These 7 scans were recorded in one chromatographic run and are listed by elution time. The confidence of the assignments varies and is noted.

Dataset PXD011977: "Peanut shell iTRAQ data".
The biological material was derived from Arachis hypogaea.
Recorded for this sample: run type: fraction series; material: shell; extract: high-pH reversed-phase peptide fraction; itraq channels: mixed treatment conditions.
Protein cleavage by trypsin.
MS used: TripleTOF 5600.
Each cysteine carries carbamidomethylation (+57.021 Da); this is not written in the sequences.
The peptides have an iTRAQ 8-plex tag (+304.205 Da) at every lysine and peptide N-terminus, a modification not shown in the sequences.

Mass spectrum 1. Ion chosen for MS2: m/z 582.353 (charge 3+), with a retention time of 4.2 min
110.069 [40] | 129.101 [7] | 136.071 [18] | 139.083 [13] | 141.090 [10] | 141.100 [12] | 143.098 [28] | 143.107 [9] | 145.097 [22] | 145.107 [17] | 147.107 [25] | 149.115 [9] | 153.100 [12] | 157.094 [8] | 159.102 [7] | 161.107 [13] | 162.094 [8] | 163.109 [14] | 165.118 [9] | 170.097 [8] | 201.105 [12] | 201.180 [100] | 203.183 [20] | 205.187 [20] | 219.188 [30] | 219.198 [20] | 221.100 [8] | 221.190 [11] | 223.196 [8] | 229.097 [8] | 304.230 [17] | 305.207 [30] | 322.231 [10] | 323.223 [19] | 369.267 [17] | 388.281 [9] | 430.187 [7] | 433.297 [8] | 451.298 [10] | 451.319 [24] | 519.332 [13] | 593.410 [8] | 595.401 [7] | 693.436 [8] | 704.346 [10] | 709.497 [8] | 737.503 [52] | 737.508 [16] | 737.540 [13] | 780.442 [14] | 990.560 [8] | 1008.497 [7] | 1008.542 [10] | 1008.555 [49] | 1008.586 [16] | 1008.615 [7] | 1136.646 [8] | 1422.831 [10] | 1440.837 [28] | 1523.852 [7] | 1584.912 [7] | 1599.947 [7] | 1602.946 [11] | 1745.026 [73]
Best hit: KPMSNQK
Estimated confidence: more likely than not
Fragment matches:
m/z 369.27: b1++
m/z 451.32: y1
m/z 737.51: b1
m/z 780.44: y4
m/z 1008.54: y6

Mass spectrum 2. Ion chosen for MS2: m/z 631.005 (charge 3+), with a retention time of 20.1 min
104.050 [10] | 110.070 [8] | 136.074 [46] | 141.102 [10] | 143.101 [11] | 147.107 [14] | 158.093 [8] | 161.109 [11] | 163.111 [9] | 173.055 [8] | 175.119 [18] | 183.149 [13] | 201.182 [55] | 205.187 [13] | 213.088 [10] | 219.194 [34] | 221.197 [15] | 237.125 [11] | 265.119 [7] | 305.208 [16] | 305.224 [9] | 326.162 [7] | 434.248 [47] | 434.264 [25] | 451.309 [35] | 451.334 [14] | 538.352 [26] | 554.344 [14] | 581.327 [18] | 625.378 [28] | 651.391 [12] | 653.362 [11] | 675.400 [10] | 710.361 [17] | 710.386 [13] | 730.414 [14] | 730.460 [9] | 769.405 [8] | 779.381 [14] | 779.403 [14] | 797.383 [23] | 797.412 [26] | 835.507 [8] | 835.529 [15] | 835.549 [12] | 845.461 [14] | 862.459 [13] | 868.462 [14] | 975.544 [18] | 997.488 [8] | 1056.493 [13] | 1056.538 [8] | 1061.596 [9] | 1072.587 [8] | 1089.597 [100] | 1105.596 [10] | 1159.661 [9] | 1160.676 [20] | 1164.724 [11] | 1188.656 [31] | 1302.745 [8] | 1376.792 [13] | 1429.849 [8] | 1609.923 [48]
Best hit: EFESMQPLSSK
Estimated confidence: almost certain
Elemental formula: C69[13C]14H135N19[15N]2O26S
Fragment matches:
m/z 104.05: immonium M
m/z 434.25: b1
m/z 538.35: y2
m/z 581.33: b2
m/z 625.38: y3
m/z 710.36: b3
m/z 769.41: a4
m/z 779.38: b4-H2O
m/z 797.41: b4
m/z 835.53: y5
m/z 1056.49: b6

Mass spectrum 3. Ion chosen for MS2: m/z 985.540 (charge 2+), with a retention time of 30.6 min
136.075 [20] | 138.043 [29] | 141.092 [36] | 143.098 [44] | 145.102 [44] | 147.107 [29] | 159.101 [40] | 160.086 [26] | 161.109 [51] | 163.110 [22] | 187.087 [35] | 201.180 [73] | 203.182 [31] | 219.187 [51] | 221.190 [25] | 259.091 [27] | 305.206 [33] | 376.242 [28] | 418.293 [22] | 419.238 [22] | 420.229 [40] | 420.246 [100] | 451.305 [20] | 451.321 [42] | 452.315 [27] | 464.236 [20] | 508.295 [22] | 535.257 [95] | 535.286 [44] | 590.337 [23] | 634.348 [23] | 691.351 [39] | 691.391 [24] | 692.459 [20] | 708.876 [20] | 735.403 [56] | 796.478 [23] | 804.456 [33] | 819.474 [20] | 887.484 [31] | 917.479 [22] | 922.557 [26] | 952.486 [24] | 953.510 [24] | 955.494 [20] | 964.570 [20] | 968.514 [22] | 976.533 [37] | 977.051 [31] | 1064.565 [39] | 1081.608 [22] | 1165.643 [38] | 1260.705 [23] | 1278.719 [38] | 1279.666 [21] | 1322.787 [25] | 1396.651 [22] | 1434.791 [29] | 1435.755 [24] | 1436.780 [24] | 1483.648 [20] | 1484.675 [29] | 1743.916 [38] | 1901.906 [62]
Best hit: DDISLSITELQK
Estimated confidence: highly likely
Elemental formula: C72[13C]14H148N20[15N]2O29
Fragment matches:
m/z 420.25: b1
m/z 451.32: y1
m/z 535.26: b2
m/z 692.46: y3
m/z 917.48: b6-H2O
m/z 922.56: y5
m/z 977.05: precursor-NH3++
m/z 1322.79: y9

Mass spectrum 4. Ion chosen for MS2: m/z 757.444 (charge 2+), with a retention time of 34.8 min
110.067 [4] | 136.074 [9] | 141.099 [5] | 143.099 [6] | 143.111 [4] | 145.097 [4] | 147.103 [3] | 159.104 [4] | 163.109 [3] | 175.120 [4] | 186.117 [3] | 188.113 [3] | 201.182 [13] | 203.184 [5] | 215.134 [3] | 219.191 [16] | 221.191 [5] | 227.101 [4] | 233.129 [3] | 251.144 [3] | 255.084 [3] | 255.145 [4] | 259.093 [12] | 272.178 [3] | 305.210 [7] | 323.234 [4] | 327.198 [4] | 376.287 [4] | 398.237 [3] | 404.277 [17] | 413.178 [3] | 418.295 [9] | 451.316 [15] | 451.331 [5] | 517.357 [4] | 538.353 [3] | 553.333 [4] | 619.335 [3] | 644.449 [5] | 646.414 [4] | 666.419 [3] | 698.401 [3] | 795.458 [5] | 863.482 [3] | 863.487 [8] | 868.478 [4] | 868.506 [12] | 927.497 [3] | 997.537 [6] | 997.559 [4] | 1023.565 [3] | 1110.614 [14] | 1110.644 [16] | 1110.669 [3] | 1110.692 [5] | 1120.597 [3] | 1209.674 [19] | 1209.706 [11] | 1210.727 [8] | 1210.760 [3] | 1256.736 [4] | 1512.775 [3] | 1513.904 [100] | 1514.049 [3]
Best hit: VLEGLNQLAPR
Estimated confidence: highly likely
Close rivals: VLEM(ox)RNK - less likely
Different peptides fit this precursor.
Elemental formula: C60[13C]7H116N19[15N]O19
Fragment matches, taking the likeliest candidate:
m/z 175.12: y1
m/z 255.15: y2-NH3
m/z 305.21: whole tag
m/z 376.29: a1
m/z 404.28: b1
m/z 517.36: b2
m/z 646.41: b3
m/z 698.40: y6
m/z 868.51: y8
m/z 997.54: y9
m/z 1110.61: y10
m/z 1513.90: precursor

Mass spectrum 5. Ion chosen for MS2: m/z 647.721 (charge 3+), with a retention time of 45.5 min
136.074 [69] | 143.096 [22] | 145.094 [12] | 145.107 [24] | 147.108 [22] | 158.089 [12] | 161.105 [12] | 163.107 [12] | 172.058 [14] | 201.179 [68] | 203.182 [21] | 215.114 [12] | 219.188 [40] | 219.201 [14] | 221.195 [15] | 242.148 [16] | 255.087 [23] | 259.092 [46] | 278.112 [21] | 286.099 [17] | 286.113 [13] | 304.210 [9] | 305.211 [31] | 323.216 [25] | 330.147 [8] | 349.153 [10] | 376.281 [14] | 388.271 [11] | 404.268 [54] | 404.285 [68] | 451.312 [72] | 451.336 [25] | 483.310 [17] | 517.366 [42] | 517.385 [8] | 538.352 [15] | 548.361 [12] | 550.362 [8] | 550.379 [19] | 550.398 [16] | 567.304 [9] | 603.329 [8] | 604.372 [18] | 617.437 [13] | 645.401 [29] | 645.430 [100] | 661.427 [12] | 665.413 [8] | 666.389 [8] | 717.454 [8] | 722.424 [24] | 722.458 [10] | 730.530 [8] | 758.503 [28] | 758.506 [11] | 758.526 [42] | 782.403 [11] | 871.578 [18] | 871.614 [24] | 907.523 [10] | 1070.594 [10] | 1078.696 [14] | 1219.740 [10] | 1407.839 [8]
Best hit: VIQLIYNAGDVK
Estimated confidence: almost certain
Elemental formula: C75[13C]14H149N21[15N]2O24
Fragment matches:
m/z 136.07: immonium Y
m/z 305.21: whole tag
m/z 349.15: int(YNA)
m/z 376.28: a1
m/z 404.29: b1
m/z 451.31: y1
m/z 517.37: b2
m/z 550.38: y2
m/z 617.44: a3
m/z 645.43: b3
m/z 665.41: y3
m/z 722.42: y4
m/z 758.51: b4
m/z 871.58: b5
m/z 907.52: y6
m/z 1070.59: y7
m/z 1219.74: b8

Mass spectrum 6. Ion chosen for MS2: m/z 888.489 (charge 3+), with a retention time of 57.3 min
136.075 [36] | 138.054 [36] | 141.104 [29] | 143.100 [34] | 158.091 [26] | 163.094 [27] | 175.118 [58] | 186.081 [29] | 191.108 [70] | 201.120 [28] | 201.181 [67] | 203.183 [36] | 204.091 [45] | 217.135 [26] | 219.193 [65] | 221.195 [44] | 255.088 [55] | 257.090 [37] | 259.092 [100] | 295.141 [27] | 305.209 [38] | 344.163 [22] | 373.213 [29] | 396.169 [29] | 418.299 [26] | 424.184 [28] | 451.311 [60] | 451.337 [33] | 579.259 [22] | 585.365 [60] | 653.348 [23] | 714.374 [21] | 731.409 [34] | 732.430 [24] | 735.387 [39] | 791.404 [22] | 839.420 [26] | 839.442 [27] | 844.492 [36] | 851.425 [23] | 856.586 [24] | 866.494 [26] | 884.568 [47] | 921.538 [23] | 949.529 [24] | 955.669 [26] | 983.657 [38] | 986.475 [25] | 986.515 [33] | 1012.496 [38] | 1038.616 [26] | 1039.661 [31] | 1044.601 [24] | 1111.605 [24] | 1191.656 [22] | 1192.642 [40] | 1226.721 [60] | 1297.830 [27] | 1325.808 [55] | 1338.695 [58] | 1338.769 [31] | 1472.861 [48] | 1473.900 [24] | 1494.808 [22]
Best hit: KFVADGVFFAELNEVLTR
Estimated confidence: almost certain
Elemental formula: C110[13C]14H195N29[15N]2O33
Fragment matches:
m/z 158.09: y1-NH3
m/z 175.12: y1
m/z 585.37: b5++
m/z 714.37: y6-NH3
m/z 731.41: y6
m/z 844.49: y7
m/z 856.59: a2
m/z 884.57: b2
m/z 955.67: a3
m/z 983.66: b3
m/z 1191.66: y10
m/z 1226.72: b6
m/z 1325.81: b7
m/z 1338.70: y11
m/z 1472.86: b8
m/z 1494.81: y13

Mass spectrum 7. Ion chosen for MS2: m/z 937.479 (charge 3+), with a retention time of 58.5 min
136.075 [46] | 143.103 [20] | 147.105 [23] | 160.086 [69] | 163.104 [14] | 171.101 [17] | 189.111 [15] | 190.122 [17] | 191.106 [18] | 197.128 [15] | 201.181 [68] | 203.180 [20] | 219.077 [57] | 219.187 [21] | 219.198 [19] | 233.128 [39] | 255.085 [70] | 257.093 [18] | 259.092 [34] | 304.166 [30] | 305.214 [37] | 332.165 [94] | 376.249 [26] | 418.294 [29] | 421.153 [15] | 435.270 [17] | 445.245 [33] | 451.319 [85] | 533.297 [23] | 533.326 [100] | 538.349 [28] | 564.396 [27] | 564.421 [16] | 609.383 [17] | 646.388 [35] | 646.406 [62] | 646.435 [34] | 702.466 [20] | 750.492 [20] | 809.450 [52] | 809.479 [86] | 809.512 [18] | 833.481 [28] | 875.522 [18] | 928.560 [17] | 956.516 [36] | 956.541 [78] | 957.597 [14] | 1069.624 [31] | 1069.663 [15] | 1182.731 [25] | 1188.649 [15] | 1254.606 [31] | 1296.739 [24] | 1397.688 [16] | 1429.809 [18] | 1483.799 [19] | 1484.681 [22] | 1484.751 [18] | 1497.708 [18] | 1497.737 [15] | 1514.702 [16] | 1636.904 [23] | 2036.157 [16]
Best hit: IDLYFILNPYCNDDWLK
Estimated confidence: almost certain
Elemental formula: C118[13C]14H196N28[15N]2O35S
Fragment matches:
m/z 136.08: immonium Y
m/z 305.21: whole tag
m/z 418.29: b1
m/z 421.15: int(PYC)
m/z 451.32: y1
m/z 533.33: b2
m/z 564.40: y2
m/z 646.41: b3
m/z 750.49: y3
m/z 809.48: b4
m/z 956.54: b5
m/z 1069.62: b6
m/z 1182.73: b7
m/z 1254.61: y7
m/z 1296.74: b8
m/z 1497.71: y9-NH3
m/z 1514.70: y9